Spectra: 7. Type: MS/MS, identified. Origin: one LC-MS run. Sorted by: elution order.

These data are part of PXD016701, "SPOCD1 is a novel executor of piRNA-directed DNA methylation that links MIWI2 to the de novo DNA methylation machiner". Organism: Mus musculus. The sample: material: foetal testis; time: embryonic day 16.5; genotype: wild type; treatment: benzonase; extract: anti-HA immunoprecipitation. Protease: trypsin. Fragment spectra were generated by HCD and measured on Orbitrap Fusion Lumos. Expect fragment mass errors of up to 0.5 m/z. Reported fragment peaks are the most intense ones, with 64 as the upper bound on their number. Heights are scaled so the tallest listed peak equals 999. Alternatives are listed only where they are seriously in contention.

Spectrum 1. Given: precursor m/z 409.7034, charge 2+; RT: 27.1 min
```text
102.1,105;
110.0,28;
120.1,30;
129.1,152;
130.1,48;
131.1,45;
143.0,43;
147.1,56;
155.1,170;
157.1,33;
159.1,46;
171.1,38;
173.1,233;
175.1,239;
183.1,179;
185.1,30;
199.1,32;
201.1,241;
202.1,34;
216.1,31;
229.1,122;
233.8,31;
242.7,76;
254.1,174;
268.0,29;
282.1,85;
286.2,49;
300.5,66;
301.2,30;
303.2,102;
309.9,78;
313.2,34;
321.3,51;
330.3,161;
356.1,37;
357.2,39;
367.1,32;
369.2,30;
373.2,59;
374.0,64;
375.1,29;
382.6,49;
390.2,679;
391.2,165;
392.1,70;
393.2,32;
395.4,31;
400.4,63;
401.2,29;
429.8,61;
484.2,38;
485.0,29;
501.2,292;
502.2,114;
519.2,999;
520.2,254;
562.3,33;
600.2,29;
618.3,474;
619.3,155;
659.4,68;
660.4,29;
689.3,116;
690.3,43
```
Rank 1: EAVESQR (prob. 99%)
Theoretical neutral mass: 817.3930 Da; From protein: Alpha-taxilin (Txlna, Q6PAM1); Position in protein: 365-371; Order not shown by the fragments: none
Identified fragments: [(175.1, "y1"), (303.2, "y2"), (390.2, "y3"), (519.2, "y4"), (618.3, "y5"), (689.3, "y6"), (201.1, "b2"), (157.1, "y1-H2O"), (286.2, "y2-NH3"), (373.2, "y3-NH3"), (501.2, "y4-H2O"), (183.1, "b2-H2O"), (282.1, "b3-H2O"), (102.1, "a1"), (173.1, "a2"), (391.2, "y3 isotope"), (520.2, "y4 isotope"), (619.3, "y5 isotope"), (690.3, "y6 isotope")]

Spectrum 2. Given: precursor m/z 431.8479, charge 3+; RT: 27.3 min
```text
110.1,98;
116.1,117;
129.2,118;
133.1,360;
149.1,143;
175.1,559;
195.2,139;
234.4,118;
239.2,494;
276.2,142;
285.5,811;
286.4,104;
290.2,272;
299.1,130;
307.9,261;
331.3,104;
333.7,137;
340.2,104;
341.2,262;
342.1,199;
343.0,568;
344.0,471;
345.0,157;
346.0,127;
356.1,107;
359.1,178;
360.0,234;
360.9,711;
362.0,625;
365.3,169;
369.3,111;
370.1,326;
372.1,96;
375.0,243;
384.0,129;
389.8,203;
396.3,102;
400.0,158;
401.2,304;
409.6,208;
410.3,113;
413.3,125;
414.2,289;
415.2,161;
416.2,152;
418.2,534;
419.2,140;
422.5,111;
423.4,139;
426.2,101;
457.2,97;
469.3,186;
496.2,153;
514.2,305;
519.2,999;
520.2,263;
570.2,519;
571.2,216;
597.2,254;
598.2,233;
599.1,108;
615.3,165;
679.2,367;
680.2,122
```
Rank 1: THMSGTC[Carbamidomethyl]TQDR (prob. 99%)
Theoretical neutral mass: 1292.5238 Da; From protein: Zinc finger CCHC domain-containing protein 3 (Zcchc3, Q8BPK2); Position in protein: 339-349; Order not shown by the fragments: T1-H2
Identified fragments: [(175.1, "y1"), (290.2, "y2"), (418.2, "y3"), (519.2, "y4"), (679.2, "y5"), (340.2, "y5^2+"), (239.2, "b2"), (370.1, "b3"), (457.2, "b4"), (514.2, "b5"), (615.3, "b6"), (496.2, "b5-H2O"), (597.2, "b6-H2O or y10^2+"), (110.1, "immonium H"), (520.2, "y4 isotope"), (680.2, "y5 isotope")]

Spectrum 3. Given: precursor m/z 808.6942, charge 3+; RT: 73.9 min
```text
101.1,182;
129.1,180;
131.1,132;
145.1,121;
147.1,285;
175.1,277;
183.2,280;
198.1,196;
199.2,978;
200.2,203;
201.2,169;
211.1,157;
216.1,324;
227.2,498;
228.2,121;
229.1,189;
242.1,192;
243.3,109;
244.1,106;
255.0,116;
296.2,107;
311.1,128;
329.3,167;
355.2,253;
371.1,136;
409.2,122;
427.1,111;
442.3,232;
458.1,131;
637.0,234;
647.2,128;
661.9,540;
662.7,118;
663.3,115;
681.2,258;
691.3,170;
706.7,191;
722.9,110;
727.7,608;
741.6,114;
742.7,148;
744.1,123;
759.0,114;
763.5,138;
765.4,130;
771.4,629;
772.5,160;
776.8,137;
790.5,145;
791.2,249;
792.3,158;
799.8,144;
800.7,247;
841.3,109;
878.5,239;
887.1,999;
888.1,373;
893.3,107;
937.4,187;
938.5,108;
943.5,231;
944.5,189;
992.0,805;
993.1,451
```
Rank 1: LLQSPLC[Carbamidomethyl]AGC[Carbamidomethyl]GSDKQQC[Carbamidomethyl]WC[Carbamidomethyl]R (prob. 99%)
Theoretical neutral mass: 2423.0603 Da; From protein: Anaphase-promoting complex subunit 2 (Anapc2, Q8BZQ7); Position in protein: 230-249; Order not shown by the fragments: P5-L6, C7-A8, C10-K14, C17-C19
Identified fragments: [(175.1, "y1"), (681.2, "y4"), (937.4, "y6"), (742.7, "y11^2+"), (771.4, "y12^2+"), (887.1, "y14^2+"), (992.0, "y16^2+"), (661.9, "y16^3+"), (227.2, "b2"), (355.2, "b3"), (442.3, "b4"), (199.2, "a2"), (943.5, "y15^2+ or b17-H2O^2+"), (938.5, "y6 isotope")]

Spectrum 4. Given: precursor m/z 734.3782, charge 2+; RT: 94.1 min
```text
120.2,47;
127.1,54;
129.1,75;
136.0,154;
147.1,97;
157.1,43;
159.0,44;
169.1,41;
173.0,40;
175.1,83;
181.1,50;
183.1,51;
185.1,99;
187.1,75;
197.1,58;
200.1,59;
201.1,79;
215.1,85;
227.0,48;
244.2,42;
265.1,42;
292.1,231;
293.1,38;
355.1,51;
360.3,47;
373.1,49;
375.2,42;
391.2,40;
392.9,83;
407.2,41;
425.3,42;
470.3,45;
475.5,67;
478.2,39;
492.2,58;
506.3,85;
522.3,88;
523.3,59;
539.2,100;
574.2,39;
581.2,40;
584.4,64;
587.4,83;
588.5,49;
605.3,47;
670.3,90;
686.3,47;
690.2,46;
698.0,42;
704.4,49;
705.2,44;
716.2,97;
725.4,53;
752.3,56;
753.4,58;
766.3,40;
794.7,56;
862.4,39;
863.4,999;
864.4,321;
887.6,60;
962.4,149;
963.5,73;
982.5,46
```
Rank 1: ITYQVPEDFISR (prob. 99%)
Theoretical neutral mass: 1466.7405 Da; From protein: GATOR1 complex protein NPRL2 (Nprl2, Q9WUE4); Position in protein: 23-34; Order not shown by the fragments: I1-T2, Y3-Q4, E7-D8, I10-S11
Identified fragments: [(175.1, "y1"), (375.2, "y3"), (522.3, "y4"), (766.3, "y6"), (863.4, "y7"), (962.4, "y8"), (215.1, "b2"), (506.3, "b4"), (605.3, "b5"), (157.1, "y1-H2O"), (244.2, "y2-H2O"), (197.1, "b2-H2O"), (360.3, "b3-H2O"), (587.4, "b5-H2O"), (187.1, "a2"), (478.2, "a4"), (725.4, "precursor-H2O^2+"), (120.2, "immonium F"), (136.0, "immonium Y"), (864.4, "y7 isotope"), (963.5, "y8 isotope")]

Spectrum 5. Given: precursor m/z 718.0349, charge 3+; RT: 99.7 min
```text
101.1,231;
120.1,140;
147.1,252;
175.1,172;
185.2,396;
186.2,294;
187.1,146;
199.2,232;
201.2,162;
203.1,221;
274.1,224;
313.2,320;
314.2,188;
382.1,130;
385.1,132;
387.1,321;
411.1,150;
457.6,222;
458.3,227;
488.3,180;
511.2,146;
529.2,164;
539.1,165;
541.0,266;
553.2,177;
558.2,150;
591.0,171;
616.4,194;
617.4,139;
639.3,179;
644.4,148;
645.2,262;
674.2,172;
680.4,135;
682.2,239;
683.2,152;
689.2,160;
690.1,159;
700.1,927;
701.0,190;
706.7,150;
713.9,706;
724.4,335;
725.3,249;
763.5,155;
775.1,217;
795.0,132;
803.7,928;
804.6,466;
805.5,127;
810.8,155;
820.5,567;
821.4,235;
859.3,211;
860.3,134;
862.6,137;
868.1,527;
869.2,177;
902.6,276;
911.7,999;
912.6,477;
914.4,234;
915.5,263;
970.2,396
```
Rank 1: DSQSEGTAQLDSIGFSIIRK (prob. 99%)
Theoretical neutral mass: 2151.0808 Da; From protein: Rho GTPase-activating protein 26 (Arhgap26, Q6ZQ82); Position in protein: 376-395; Order not shown by the fragments: D1-S2, Q9-I13, S16-R19
Identified fragments: [(147.1, "y1"), (616.4, "y5"), (763.5, "y6"), (820.5, "y7"), (689.2, "y12^2+"), (724.4, "y13^2+"), (775.1, "y14^2+"), (803.7, "y15^2+"), (868.1, "y16^2+"), (911.7, "y17^2+"), (203.1, "b2"), (313.2, "b3-H2O"), (175.1, "a2"), (529.2, "y4 or b5-H2O"), (120.1, "immonium F"), (821.4, "y7 isotope")]

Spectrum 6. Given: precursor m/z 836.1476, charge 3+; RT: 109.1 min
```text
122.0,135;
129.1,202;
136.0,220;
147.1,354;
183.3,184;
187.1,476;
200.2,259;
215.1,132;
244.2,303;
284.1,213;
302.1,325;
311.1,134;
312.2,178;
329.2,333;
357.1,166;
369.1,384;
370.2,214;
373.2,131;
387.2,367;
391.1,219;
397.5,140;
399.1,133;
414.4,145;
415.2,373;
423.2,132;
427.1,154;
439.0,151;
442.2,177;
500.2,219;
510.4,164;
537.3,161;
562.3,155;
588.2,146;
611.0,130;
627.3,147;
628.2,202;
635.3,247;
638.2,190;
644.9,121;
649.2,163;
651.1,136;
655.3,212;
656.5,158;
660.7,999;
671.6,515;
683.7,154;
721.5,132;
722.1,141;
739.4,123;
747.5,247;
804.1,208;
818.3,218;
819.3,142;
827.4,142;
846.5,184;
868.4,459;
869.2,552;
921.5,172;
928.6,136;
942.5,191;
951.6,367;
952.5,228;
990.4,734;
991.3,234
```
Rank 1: EGDIIPPLTGATPPLIGHLKLEPK (prob. 90%)
Theoretical neutral mass: 2505.4207 Da; Order not shown by the fragments: E1-G2, P6-A11, P13-I16, G17-L21
Identified fragments: [(147.1, "y1"), (244.2, "y2"), (373.2, "y3"), (921.5, "y8"), (671.6, "y12^2+"), (722.1, "y13^2+"), (990.4, "y19^2+"), (660.7, "y19^3+"), (187.1, "b2"), (302.1, "b3"), (415.2, "b4"), (129.1, "y1-H2O"), (846.5, "y7-H2O"), (284.1, "b3-H2O"), (387.2, "a4")]

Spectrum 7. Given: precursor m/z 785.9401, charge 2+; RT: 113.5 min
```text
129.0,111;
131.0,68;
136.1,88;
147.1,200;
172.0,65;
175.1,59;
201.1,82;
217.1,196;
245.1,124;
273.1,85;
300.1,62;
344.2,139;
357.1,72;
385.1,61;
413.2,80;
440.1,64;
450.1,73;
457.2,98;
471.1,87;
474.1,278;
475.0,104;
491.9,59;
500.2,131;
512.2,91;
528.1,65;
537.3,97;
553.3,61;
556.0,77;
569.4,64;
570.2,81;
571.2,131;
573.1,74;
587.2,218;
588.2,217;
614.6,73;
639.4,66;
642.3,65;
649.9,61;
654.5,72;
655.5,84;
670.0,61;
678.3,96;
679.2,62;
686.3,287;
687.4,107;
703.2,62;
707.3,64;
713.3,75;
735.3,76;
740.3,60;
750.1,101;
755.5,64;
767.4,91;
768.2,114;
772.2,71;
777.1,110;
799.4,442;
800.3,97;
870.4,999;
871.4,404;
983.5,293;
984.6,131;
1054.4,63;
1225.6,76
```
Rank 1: MLTGNAIALVLGGGGAR (prob. 99%)
Theoretical neutral mass: 1569.8661 Da; From protein: Patatin-like phospholipase domain-containing protein 7 (Pnpla7, A2AJ88); Position in protein: 942-958; Order not shown by the fragments: M1-L2, G4-A6, G12-A16
Identified fragments: [(175.1, "y1"), (474.1, "y6"), (587.2, "y7"), (686.3, "y8"), (799.4, "y9"), (870.4, "y10"), (983.5, "y11"), (1225.6, "y14"), (245.1, "b2"), (588.2, "b6"), (772.2, "b8"), (457.2, "y6-NH3"), (385.1, "b4-H2O"), (500.2, "b5-NH3"), (571.2, "b6-NH3"), (217.1, "a2"), (570.2, "b6-H2O or y7-NH3"), (777.1, "precursor-H2O^2+"), (475.0, "y6 isotope"), (687.4, "y8 isotope"), (800.3, "y9 isotope"), (871.4, "y10 isotope"), (984.6, "y11 isotope")]